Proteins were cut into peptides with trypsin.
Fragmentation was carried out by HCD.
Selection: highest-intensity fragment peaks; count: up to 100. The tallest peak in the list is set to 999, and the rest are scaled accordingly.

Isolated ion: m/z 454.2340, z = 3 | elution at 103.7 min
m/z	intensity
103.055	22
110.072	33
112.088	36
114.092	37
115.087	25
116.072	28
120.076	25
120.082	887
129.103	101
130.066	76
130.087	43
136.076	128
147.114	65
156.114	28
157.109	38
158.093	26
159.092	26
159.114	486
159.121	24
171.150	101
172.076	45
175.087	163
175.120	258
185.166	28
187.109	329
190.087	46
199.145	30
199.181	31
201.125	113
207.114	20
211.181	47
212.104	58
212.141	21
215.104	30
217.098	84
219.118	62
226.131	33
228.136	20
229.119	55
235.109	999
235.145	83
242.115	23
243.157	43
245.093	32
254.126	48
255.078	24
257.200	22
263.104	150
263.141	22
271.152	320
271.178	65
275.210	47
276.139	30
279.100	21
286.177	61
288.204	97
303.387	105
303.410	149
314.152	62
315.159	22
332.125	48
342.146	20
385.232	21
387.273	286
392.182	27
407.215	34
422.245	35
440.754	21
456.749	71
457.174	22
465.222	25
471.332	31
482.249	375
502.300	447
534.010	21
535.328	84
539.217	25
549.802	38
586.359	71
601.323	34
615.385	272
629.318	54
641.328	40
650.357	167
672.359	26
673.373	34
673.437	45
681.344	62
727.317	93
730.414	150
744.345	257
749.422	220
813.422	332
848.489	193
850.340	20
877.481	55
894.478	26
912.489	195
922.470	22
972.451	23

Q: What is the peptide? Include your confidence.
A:
1) DFSVVYDLM(ox)KK (very strong, 99%)

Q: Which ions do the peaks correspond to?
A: immonium F (120.082), y1-18 (129.103), y1-17 (130.087), immonium Y (136.076), y1 (147.114), a2 (235.109), b2-18 (245.093), y2-18 (257.200), b2 (263.104), y2 (275.210), internal-SVV (286.177), b3-18 (332.125), internal-YDL (392.182), y6^2+ (407.215), y3 (422.245), y7^2+ (456.749), y4-64 (471.332), y4 (535.328), internal-YDLM(ox) (539.217), y9^2+ (549.802), y5-64 (586.359), y5 (650.357), y6-64 (749.422), y6 (813.422), y7-64 (848.489), y7-18 (894.478), y7 (912.489)
Likely interfering peptide: RNPNFDLDVLR (3+), giving y1 (175.120), b2 (271.152), y2 (288.204), y3 (387.273), b4 (482.249), y4 (502.300), y5 (615.385), b5 (629.318), y6 (730.414), b6 (744.345), y7 (877.481)